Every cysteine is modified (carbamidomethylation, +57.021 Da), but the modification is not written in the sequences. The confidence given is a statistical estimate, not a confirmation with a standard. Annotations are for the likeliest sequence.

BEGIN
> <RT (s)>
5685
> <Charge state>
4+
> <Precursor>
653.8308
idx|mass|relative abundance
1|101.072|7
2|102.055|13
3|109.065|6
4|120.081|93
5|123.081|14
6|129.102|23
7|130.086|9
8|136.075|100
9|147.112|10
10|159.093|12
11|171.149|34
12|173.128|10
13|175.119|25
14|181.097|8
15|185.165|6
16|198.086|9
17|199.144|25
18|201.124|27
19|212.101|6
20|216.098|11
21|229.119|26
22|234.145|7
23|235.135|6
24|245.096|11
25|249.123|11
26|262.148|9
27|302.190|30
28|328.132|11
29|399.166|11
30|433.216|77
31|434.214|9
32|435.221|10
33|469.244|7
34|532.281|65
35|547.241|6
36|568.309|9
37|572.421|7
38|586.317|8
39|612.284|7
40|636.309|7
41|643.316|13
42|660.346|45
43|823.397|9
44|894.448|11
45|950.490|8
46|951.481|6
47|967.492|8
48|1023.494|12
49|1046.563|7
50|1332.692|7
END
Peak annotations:
101.072 Imm-Q
102.055 Imm-E
120.081 Imm-F
136.075 Imm-Y
171.149 a2
173.128 internal TV-CO
175.119 y1
198.086 internal NT-H2O
199.144 b2
201.124 internal TV
216.098 internal NT
229.119 internal VE
245.096 internal PM(+15.99)
262.148 y2
433.216 y4
532.281 y5
568.309 b6-H2O
586.317 b6
643.316 y6-NH3
660.346 y6
823.397 y7
894.448 y8
1023.494 y9
Interpretation: VVNTATVEFPM(+15.99)TALVEAYQVGNSR [90%]
Mods: oxidation on M11
Molecular formula: C114H182N30O38S
Precursor mass error: -0.4 ppm
Share of listed intensity explained: 71%
Backbone bonds with an ion: 10 of 23
Protein's organism: Phaeodactylum tricornutum
Order not fixed by the main ion series: N3-T6, V7-V15, G21-N22

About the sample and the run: The sample under study is from Phaeodactylum tricornutum. Recorded for this sample: strain: Pt1 CCMP2561; material: cells; time: 7 days. Proteolysis: trypsin. The fragmentation method was HCD, and the measurements were made on Q Exactive HF.